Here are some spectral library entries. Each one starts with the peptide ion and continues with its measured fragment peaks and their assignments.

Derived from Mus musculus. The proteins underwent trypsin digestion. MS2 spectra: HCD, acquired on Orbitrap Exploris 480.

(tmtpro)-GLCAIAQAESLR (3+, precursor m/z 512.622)
-----
101.071 [9] = Q immonium
102.055 [32] = E immonium
120.081 [22]
136.076 [5]
141.066 [5]
155.081 [5]
157.134 [4]
158.092 [7] = y(1)-NH3
159.092 [62]
169.061 [8]
173.128 [4] = internal SL-CO
175.119 [23] = y(1)
183.076 [6]
188.071 [6]
200.103 [12] = internal AQ
201.123 [5] = internal SL
230.170 [8]
252.098 [4]
271.176 [5] = y(2)-NH3
279.134 [18]
305.214 [9] = intact tag
343.185 [7] = y(6)-H2O++
358.208 [4] = y(3)-NH3
362.236 [8] = b(1)
375.235 [15] = y(3)
376.252 [11]
404.283 [6]
418.298 [10]
447.289 [20]
451.320 [6]
468.278 [7]
475.320 [18] = b(2)
504.278 [17] = y(4)
505.292 [4]
517.367 [10]
525.299 [26]
542.783 [4]
544.341 [9]
550.334 [6] = a(3)
566.364 [4]
575.315 [41] = y(5)
578.329 [65] = b(3)
594.357 [13]
610.388 [9]
621.371 [19] = a(4)
638.383 [32]
648.364 [6]
649.366 [100] = b(4)
652.362 [5]
685.363 [7] = y(6)-H2O
686.346 [15] = y(6)-NH3
703.373 [28] = y(6)
723.399 [10]
734.455 [4] = a(5)
739.373 [7]
745.478 [8]
762.450 [18] = b(5)
767.425 [12]
774.410 [40] = y(7)
824.448 [11]
833.487 [6] = b(6)
837.443 [6]
887.494 [4] = y(8)
907.484 [13]
-----
Conf.: confident, 99%